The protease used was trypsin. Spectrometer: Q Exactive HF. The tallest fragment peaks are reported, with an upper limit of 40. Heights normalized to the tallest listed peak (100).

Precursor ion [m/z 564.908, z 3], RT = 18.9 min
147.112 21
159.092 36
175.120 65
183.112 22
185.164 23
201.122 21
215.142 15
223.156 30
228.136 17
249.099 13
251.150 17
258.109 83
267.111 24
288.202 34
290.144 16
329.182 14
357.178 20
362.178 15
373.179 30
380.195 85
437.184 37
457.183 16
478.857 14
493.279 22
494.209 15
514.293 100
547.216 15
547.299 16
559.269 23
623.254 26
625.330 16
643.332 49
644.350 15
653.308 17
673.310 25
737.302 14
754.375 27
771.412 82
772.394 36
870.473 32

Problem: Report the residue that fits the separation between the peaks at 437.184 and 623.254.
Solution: A gap of 186.070 fits tryptophan (W), residue mass 186.079.

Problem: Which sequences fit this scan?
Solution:
1) IEHIC(+57.02)TSDNWM(+15.99)DR	99%

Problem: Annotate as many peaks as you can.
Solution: 175.12 = y1 | 290.14 = y2 | 437.18 = y3 | 623.25 = y4 | 737.30 = y5 | 380.20 = b3 | 493.28 = b4 | 653.31 = b5 | 673.31 = y5-CH4SO | 362.18 = b3-H2O | 215.14 = a2 | 159.09 = Imm-W

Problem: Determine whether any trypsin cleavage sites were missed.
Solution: No site was missed.